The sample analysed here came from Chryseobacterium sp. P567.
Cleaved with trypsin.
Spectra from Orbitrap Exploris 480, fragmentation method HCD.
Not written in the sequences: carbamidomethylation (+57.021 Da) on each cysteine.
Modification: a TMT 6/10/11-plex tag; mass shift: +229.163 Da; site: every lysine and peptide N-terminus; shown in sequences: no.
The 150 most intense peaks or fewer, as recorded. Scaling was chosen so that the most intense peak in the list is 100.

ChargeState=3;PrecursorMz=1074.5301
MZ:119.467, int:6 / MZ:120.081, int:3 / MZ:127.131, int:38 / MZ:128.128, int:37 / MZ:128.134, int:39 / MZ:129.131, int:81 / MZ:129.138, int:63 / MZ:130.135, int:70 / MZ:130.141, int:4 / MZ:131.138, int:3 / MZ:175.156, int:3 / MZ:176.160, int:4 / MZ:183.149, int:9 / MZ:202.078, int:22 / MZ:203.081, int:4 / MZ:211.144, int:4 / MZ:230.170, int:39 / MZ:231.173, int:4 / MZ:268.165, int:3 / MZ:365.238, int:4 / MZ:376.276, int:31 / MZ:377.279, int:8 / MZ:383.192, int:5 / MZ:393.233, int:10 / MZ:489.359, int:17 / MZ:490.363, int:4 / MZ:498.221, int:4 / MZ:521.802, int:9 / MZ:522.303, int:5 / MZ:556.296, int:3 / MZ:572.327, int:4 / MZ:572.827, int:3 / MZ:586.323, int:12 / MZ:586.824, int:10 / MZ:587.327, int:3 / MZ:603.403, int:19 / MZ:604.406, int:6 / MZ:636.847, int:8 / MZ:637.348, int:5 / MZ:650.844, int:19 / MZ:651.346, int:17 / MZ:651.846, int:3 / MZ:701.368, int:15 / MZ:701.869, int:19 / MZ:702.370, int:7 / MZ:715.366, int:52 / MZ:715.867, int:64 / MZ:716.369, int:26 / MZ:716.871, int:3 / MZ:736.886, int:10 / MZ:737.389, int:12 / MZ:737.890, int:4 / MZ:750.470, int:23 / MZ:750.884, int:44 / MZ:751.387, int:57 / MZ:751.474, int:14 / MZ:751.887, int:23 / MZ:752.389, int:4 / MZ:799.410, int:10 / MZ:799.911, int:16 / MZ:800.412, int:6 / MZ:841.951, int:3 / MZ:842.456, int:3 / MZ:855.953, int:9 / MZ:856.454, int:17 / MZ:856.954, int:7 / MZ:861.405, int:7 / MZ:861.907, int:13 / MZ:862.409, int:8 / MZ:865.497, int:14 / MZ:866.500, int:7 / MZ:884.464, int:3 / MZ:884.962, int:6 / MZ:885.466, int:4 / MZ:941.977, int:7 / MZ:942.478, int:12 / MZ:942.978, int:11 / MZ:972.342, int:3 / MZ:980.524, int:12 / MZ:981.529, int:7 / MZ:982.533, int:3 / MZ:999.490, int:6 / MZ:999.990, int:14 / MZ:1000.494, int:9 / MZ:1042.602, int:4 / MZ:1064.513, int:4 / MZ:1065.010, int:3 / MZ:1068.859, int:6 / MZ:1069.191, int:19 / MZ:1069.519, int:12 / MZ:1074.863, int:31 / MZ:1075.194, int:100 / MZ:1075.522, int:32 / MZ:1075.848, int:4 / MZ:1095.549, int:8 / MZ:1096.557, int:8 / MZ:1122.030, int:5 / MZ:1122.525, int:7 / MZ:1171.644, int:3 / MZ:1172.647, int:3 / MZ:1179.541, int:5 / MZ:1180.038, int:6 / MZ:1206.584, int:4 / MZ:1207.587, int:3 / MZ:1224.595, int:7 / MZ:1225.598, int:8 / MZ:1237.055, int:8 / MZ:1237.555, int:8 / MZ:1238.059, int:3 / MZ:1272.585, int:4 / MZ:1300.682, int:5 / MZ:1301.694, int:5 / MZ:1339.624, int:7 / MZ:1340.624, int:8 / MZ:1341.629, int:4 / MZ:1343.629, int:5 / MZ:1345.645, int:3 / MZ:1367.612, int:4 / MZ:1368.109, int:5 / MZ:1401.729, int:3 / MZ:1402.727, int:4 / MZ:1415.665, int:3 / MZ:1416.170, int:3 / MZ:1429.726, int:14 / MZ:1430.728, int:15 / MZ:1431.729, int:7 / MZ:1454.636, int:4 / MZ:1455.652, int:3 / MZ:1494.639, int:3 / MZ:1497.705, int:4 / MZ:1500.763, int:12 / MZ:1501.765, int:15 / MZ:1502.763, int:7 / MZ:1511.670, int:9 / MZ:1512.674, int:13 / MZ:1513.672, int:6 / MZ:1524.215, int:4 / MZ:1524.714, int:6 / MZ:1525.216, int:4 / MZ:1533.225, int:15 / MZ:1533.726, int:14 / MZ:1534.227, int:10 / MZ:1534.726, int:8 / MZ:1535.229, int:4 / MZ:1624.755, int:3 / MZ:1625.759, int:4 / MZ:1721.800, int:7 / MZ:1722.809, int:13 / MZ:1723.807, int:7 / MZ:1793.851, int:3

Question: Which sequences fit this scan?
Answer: {"YYKEEEEAPLGDDEDDDFNLK": 0.99}

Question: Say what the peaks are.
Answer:
120.08: imm. F
127.13: reporter
128.13: reporter
128.13: reporter
129.13: reporter
129.14: reporter
130.14: reporter
130.14: reporter
131.14: reporter
183.15: internal PL-CO
211.14: internal PL
230.17: cleaved tag
231.17: cleaved tag isotope
268.17: internal PLG
365.24: a_1
376.28: y_1
377.28: y_1 isotope
383.19: internal PLGD
393.23: b_1
489.36: y_2
490.36: y_2 isotope
498.22: internal PLGDD
521.80: b_4^2+
522.30: b_4^2+ isotope
556.30: b_2
586.32: b_5^2+
586.82: b_5^2+ isotope
587.33: b_5^2+ 2nd isotope
603.40: y_3
604.41: y_3 isotope
650.84: b_6^2+
651.35: b_6^2+ isotope
651.85: b_6^2+ 2nd isotope
715.37: b_7^2+
715.87: b_7^2+ isotope
716.37: b_7^2+ 2nd isotope
716.87: b_7^2+ 3rd isotope
750.47: y_4
750.88: b_8^2+
751.39: b_8^2+ isotope
751.47: y_4 isotope
751.89: b_8^2+ 2nd isotope
752.39: b_8^2+ 3rd isotope
799.41: b_9^2+
799.91: b_9^2+ isotope
800.41: b_9^2+ 2nd isotope
855.95: b_10^2+
856.45: b_10^2+ isotope
856.95: b_10^2+ 2nd isotope
861.41: y_13^2+
861.91: y_13^2+ isotope
862.41: y_13^2+ 2nd isotope
865.50: y_5
866.50: y_5 isotope
884.46: b_11^2+
884.96: b_11^2+ isotope
885.47: b_11^2+ 2nd isotope
941.98: b_12^2+
942.48: b_12^2+ isotope
942.98: b_12^2+ 2nd isotope
980.52: y_6
981.53: y_6 isotope
982.53: y_6 2nd isotope
999.49: b_13^2+
999.99: b_13^2+ isotope
1000.49: b_13^2+ 2nd isotope
1042.60: b_4
1068.86: precursor-NH3^3+
1069.19: precursor-NH3^3+ isotope
1069.52: precursor-NH3^3+ 2nd isotope
1095.55: y_7
1096.56: y_7 isotope
1171.64: b_5
1172.65: b_5 isotope
1206.58: y_8-H2O
1207.59: y_8-H2O isotope
1224.60: y_8
1225.60: y_8 isotope
1300.68: b_6
1301.69: b_6 isotope
1339.62: y_9
1340.62: y_9 isotope
1341.63: y_9 2nd isotope
1401.73: a_7
1402.73: a_7 isotope
1429.73: b_7
1430.73: b_7 isotope
1431.73: b_7 2nd isotope
1454.64: y_10
1494.64: y_11-NH3
1500.76: b_8
1501.77: b_8 isotope
1502.76: b_8 2nd isotope
1511.67: y_11
1512.67: y_11 isotope
1513.67: y_11 2nd isotope
1624.76: y_12
1625.76: y_12 isotope
1721.80: y_13
1722.81: y_13 isotope
1723.81: y_13 2nd isotope

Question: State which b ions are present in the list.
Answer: b1, b2, b4, b5, b6, b7, b8, b9, b10, b11, b12 and b13.

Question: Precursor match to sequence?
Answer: The m/z should be 1074.5254 in theory, so the error is +4.4 ppm.

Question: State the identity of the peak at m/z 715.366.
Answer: What appears at m/z 715.366 is b_7^2+, namely the first 7 residues (YYKEEEE), charge 2+.

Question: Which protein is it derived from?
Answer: CcoQ/FixQ family Cbb3-type cytochrome c oxidase assembly chaperone (EG352_13695, A0A1Z3W5M2, Chryseobacterium indologenes), residues 45 to 65 (not unique: other genes encoding it, 2).